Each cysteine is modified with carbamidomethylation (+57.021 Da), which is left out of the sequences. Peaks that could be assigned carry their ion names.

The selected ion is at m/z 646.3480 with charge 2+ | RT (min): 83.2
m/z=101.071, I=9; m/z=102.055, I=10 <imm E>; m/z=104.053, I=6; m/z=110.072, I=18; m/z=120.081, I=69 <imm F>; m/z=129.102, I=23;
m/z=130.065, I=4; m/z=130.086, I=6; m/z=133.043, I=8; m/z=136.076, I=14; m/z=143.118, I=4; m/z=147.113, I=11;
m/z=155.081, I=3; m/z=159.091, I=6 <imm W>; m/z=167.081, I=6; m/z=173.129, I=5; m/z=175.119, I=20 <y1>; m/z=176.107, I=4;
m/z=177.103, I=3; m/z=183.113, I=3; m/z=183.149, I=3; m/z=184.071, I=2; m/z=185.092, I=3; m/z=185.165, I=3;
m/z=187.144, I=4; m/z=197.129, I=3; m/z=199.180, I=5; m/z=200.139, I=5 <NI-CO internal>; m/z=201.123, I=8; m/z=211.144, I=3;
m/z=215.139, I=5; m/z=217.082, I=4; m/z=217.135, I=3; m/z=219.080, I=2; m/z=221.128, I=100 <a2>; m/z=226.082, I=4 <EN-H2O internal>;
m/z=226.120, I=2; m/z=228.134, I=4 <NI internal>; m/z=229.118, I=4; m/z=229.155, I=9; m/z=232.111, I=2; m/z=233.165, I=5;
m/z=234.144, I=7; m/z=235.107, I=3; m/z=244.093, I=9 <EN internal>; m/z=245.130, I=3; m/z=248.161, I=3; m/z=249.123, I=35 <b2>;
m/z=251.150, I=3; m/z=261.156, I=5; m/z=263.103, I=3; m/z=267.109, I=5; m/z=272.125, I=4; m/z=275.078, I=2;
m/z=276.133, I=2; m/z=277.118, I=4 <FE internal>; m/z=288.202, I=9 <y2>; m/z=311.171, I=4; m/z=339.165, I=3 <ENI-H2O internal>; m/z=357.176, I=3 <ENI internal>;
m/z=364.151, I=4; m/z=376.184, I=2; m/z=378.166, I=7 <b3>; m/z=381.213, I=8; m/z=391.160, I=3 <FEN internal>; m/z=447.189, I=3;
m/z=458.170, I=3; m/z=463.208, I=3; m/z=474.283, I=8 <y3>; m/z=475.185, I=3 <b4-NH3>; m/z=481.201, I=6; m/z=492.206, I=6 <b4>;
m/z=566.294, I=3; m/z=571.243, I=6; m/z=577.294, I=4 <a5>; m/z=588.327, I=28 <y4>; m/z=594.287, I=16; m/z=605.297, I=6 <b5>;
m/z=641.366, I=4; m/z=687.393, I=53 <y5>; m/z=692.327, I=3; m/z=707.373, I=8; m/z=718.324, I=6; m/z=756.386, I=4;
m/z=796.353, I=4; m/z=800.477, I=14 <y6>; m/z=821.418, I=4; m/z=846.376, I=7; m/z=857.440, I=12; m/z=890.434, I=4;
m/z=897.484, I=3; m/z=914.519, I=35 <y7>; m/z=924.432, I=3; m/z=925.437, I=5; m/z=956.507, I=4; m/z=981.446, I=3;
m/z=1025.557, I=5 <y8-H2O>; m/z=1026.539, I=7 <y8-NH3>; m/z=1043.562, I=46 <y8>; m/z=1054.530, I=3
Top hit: TFENIVNWLR
Estimated confidence: 90%
PTMs: none; Elemental formula: C60H90N16O16; Theoretical neutral mass: 1290.6721 Da; Mass error: +7.3 ppm; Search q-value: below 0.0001; Protein match: Ras-related protein Rab-10 (A0A7M7LMK3)
Likely also present: HEVDILGGCVTDFIFSK/3 at m/z 646.32, with y1 = 147.113, y2 = 234.144, b2 = 267.109, y3 = 381.213, b4 = 481.201, b5 = 594.287, y5 = 641.366, b6 = 707.373, b8 = 821.418, y7 = 857.440, y8 = 956.507, b9 = 981.446

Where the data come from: Organism of origin: Nasonia vitripennis. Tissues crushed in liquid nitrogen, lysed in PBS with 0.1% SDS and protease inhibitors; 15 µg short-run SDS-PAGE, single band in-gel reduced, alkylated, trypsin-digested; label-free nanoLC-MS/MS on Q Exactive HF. Proteins were cut into peptides with trypsin. Recorded on Q Exactive HF.